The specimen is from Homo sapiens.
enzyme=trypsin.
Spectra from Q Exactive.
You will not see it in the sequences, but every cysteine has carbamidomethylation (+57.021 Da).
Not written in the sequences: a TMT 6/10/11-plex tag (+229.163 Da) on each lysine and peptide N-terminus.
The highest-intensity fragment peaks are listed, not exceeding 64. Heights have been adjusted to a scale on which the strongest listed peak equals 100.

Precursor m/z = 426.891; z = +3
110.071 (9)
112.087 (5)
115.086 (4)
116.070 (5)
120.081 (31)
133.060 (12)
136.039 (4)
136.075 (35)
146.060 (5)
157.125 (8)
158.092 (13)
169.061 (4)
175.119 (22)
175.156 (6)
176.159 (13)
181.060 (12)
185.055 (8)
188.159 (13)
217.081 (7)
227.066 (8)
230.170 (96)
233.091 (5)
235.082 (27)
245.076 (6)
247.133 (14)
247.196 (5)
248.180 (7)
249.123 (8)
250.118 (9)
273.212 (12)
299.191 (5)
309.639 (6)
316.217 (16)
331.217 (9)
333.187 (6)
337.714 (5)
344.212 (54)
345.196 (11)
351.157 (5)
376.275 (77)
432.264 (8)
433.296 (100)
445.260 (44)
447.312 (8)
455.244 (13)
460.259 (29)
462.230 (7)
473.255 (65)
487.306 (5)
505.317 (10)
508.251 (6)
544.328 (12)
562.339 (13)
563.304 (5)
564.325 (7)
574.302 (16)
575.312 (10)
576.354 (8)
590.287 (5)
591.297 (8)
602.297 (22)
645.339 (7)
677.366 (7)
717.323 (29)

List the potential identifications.
NEEDEGK
Chance of being right: 99%

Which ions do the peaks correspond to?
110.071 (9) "none"
112.087 (5) "none"
115.086 (4) "none"
116.070 (5) "none"
120.081 (31) "none"
133.060 (12) "none"
136.039 (4) "none"
136.075 (35) "none"
146.060 (5) "none"
157.125 (8) "none"
158.092 (13) "none"
169.061 (4) "none"
175.119 (22) "none"
175.156 (6) "none"
176.159 (13) "none"
181.060 (12) "none"
185.055 (8) "none"
188.159 (13) "none"
217.081 (7) "int. ED-CO"
227.066 (8) "int. ED-H2O"
230.170 (96) "cleaved tag"
233.091 (5) "none"
235.082 (27) "none"
245.076 (6) "int. ED"
247.133 (14) "none"
247.196 (5) "none"
248.180 (7) "none"
249.123 (8) "none"
250.118 (9) "none"
273.212 (12) "none"
299.191 (5) "none"
309.639 (6) "none"
316.217 (16) "a1"
331.217 (9) "none"
333.187 (6) "none"
337.714 (5) "none"
344.212 (54) "b1"
345.196 (11) "none"
351.157 (5) "none"
376.275 (77) "y1"
432.264 (8) "none"
433.296 (100) "y2"
445.260 (44) "a2"
447.312 (8) "none"
455.244 (13) "b2-H2O"
460.259 (29) "none"
462.230 (7) "none"
473.255 (65) "b2"
487.306 (5) "none"
505.317 (10) "none"
508.251 (6) "none"
544.328 (12) "y3-H2O"
562.339 (13) "y3"
563.304 (5) "none"
564.325 (7) "none"
574.302 (16) "a3"
575.312 (10) "none"
576.354 (8) "none"
590.287 (5) "none"
591.297 (8) "none"
602.297 (22) "b3"
645.339 (7) "none"
677.366 (7) "y4"
717.323 (29) "b4"

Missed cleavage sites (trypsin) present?
No site was missed.

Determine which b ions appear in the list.
b1, b2, b3 and b4.